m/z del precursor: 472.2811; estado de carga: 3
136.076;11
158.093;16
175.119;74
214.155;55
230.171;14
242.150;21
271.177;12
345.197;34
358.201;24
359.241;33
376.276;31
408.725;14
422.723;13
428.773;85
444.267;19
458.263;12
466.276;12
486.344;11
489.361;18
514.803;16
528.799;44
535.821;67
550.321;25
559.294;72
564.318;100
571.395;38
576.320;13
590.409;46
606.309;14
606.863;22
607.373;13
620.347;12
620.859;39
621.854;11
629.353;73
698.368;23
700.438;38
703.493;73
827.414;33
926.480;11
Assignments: y1-NH3+ = 158.093, y1+ = 175.119, intact tag = 230.171, y2-NH3+ = 271.177, b1+ = 345.197, b4++ = 358.201, y3+ = 359.241, b5++ = 422.723, y7++ = 428.773, b2+ = 444.267, p-H2O+++ = 466.276, b7++ = 528.799, y9++ = 535.821, b3+ = 559.294, b8++ = 564.318, y5+ = 571.395, b9++ = 620.859, b4-NH3+ = 698.368, y6+ = 700.438, b5-NH3+ = 827.414, b6-NH3+ = 926.480
Best hit: [TMT6plex]-DVDREVLALR
Estimated confidence: 99%
Mods: a TMT 6/10/11-plex tag on the N-terminus
Elemental formula: C58[13C]4H108N17[15N]O19
Precursor mass error: +5.1 ppm
Backbone bonds with an ion: 8 of 9
Source protein: Subunit of the ESCRT-III complex (CHLRE_17g735400v5, A0A2K3CRC8)
Location: 24-33
Organism: Chlamydomonas reinhardtii
Neutral mass: 1413.821 Da

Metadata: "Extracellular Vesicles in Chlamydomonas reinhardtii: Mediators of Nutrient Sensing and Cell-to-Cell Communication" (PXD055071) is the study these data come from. This one is from Chlamydomonas reinhardtii. Cells grown in TAP or nitrogen-free TAP under continuous light at 25 °C; extracellular vesicles isolated from culture medium and proteins analysed by LC-MS/MS on an Orbitrap Fusion. Digestion was done with trypsin. Tandem mass spectra were obtained on Orbitrap Fusion by means of HCD fragmentation.